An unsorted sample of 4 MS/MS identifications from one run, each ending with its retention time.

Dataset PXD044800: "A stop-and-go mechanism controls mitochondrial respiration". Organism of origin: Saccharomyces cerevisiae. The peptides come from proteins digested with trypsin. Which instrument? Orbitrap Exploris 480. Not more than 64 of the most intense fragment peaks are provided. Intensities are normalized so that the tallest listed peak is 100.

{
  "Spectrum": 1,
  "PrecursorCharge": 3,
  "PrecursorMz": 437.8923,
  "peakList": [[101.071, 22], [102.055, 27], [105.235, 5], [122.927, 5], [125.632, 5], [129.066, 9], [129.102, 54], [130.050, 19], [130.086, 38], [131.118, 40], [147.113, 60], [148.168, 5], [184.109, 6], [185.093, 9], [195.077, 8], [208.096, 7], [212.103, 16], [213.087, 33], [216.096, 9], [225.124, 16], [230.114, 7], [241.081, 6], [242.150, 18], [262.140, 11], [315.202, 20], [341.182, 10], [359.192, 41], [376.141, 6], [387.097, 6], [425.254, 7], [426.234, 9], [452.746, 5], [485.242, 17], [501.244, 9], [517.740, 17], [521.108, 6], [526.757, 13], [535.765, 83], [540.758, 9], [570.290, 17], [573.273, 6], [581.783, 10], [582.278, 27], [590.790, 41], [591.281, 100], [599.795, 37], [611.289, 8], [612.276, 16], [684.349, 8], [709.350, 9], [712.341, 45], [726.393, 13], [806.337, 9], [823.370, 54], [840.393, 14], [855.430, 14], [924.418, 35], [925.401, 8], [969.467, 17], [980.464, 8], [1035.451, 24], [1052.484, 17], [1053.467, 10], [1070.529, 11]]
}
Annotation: 147.11 (y1); 262.14 (y2); 359.19 (y3); 570.29 (y5); 726.39 (y6); 855.43 (y7); 969.47 (y8); 485.24 (y8++); 1070.53 (y9); 535.77 (y9++); 599.80 (y10++); 242.15 (b2); 129.10 (y1-H2O); 130.09 (y1-NH3); 341.18 (y3-H2O); 526.76 (y9-H2O++); 590.79 (y10-H2O++); 591.28 (y10-NH3++); 225.12 (b2-NH3); 315.20 (a3); 184.11 (int. PN-CO); 185.09 (int. PD-CO); 212.10 (int. PN); 213.09 (int. PD); 230.11 (int. QT); 501.24 (int. TNER); 101.07 (imm Q); 102.06 (imm E)
Peptide: IQTNERPNPDK (confidence 99%)
Eluted at 29.4 min

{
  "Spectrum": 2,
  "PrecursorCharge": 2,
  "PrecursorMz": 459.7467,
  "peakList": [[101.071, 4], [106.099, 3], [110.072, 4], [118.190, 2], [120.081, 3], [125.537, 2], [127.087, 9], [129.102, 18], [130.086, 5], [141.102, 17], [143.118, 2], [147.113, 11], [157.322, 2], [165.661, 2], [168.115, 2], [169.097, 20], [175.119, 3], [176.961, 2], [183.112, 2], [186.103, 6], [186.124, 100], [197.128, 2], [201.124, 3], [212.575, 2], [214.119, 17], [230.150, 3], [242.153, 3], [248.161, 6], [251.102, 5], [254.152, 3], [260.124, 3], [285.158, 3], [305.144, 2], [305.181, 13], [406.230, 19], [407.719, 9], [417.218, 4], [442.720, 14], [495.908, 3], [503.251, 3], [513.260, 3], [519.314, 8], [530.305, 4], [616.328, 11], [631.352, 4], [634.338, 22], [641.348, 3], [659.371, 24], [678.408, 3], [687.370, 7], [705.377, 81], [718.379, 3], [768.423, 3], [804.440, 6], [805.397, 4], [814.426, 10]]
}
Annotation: 147.11 (y1); 248.16 (y2); 305.18 (y3); 406.23 (y4); 519.31 (y5); 634.34 (y6); 705.38 (y7); 804.44 (y8); 214.12 (b2); 285.16 (b3); 513.26 (b5); 129.10 (y1-H2O); 130.09 (y1-NH3); 230.15 (y2-H2O); 616.33 (y6-H2O); 687.37 (y7-H2O); 186.12 (a2); 260.12 (int. TGT)
Peptide: NVAS[Formyl]LTGTK (confidence 90%)
Eluted at 47.0 min

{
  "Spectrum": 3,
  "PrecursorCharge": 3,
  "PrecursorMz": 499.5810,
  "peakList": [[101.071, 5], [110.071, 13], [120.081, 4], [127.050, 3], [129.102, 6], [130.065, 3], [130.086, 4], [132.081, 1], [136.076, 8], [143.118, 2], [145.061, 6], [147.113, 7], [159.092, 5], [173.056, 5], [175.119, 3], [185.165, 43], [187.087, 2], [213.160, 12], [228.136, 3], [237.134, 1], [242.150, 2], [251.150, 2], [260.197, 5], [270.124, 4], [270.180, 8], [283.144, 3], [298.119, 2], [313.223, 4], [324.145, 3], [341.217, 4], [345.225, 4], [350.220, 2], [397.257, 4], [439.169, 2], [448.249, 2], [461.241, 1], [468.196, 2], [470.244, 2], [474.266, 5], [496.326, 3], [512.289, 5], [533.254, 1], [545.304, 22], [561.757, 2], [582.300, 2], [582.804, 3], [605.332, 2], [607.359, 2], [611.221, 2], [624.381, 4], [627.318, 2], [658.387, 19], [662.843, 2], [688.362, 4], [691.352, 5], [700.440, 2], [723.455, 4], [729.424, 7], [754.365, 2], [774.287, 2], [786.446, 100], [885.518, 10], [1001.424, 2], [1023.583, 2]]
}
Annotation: 147.11 (y1); 260.20 (y2); 397.26 (y3); 496.33 (y4); 624.38 (y5); 723.46 (y6); 1023.58 (y8); 512.29 (y8++); 605.33 (y9++); 662.84 (y10++); 691.35 (y11++); 461.24 (y11+++); 173.06 (b2); 611.22 (b5); 774.29 (b6); 1001.42 (b8); 129.10 (y1-H2O); 130.09 (y1-NH3); 607.36 (y5-NH3); 145.06 (a2); 350.22 (int. VHI); 101.07 (imm Q); 110.07 (imm H); 136.08 (imm Y); 159.09 (imm W)
Peptide: N[Deamidated]GDWHYVQVHIK (confidence 99%)
Eluted at 90.5 min

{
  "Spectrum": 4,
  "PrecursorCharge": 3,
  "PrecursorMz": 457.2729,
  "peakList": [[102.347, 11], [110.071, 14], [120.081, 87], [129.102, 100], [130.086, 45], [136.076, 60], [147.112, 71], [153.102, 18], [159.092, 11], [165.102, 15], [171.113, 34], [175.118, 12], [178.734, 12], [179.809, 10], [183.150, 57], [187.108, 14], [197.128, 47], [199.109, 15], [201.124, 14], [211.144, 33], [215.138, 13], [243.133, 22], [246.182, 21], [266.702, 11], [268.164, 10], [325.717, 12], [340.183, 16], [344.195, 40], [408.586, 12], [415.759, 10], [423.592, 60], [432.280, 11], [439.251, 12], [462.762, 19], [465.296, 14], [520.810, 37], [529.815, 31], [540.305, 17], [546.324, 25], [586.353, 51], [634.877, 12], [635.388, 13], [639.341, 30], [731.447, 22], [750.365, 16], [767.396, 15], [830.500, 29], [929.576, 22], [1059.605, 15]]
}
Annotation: 147.11 (y1); 246.18 (y2); 432.28 (y4); 546.32 (y5); 731.45 (y6); 830.50 (y7); 415.76 (y7++); 929.58 (y8); 465.30 (y8++); 529.82 (y9++); 586.35 (y10++); 634.88 (y11++); 423.59 (y11+++); 199.11 (b2); 540.31 (b5); 129.10 (y1-H2O); 130.09 (y1-NH3); 520.81 (y9-H2O++); 171.11 (a2)
Peptide: TPIEVVK[Carbamidomethyl]NSVVK (confidence 90%)
Eluted at 78.4 min